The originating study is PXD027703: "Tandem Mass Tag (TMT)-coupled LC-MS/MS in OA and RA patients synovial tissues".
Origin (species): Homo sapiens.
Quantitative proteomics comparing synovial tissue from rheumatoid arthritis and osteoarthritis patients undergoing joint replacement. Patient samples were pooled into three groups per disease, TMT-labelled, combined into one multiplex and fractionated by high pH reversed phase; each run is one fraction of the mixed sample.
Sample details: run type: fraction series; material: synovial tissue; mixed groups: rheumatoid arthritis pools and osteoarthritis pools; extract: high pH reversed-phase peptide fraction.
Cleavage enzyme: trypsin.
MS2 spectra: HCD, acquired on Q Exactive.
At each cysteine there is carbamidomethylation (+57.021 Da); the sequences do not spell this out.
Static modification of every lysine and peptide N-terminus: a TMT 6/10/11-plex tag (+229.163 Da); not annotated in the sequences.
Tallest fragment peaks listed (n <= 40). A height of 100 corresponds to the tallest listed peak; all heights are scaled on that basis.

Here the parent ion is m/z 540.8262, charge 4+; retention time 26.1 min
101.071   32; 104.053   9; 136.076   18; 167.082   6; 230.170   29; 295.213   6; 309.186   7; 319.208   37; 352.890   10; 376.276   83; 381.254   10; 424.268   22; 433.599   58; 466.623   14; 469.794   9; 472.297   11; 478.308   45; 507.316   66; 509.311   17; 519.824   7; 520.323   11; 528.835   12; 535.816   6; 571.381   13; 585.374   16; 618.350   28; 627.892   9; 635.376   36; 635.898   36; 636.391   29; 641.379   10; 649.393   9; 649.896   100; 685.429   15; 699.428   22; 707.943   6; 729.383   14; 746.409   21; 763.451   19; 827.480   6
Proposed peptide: RKPDTIEVQQMK
Probability correct: 0.99
Other possibilities: none in contention
PTMs: only the fixed ones
Theoretical neutral mass: 2159.2705 Da
Precursor error: +2.4 ppm
Bonds covered: 8 of 11
Observed mass: 2159.276 Da
Explained peaks: 649.896 is b7++, 376.276 is y1, 507.316 is y2, 433.599 is b7+++, 478.308 is b4++, 319.208 is b4+++, 635.376 is y3, 101.071 is Q immonium, 230.170 is tag ion, 618.350 is y3-NH3, 699.428 is b8++, 746.409 is y4-NH3, 509.311 is b9+++, 585.374 is b6++, 466.623 is b8+++, 528.835 is b5++, 520.323 is b5-NH3++, 641.379 is b7-NH3++, 352.890 is b5+++, 104.053 is M immonium, 469.794 is b4-NH3++, 519.824 is b5-H2O++